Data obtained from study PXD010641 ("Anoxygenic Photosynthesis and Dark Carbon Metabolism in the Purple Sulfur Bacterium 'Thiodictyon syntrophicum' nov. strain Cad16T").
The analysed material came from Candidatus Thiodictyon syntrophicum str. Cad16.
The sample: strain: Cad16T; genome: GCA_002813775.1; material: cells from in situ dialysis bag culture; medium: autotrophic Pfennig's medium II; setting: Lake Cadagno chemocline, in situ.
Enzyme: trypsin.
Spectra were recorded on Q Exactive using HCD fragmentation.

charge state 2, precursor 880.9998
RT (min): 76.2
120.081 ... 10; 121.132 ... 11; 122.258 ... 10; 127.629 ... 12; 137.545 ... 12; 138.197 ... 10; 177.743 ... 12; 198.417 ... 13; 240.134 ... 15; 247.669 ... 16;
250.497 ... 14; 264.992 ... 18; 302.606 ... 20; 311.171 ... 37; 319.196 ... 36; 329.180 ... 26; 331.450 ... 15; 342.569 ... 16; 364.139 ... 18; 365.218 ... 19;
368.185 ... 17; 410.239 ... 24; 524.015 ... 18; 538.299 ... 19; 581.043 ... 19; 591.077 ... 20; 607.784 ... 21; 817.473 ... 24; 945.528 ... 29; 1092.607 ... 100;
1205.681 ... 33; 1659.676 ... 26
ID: AGVTVQLFQGTQLVATK (confidence 90%)
Mods: none; Elemental formula: C79H133N21O24; Monoisotopic mass: 1759.9832 Da; Precursor error: +1.0 ppm; Bonds covered: 6 of 16; From protein: SD-repeat containing protein B domain-containing protein (THSYN_24390, A0A2K8UDV8); Location: 494-510; Order not fixed by the main ion series: A1-T4, V5-Q6, G10-V14, A15-K17
Interpreted peaks: immonium F (120.081); b4-18 (311.171); y3 (319.196); b4 (329.180); b5-18 (410.239); b6-18 (538.299); y8 (817.473); y9 (945.528); y10 (1092.607); y11 (1205.681)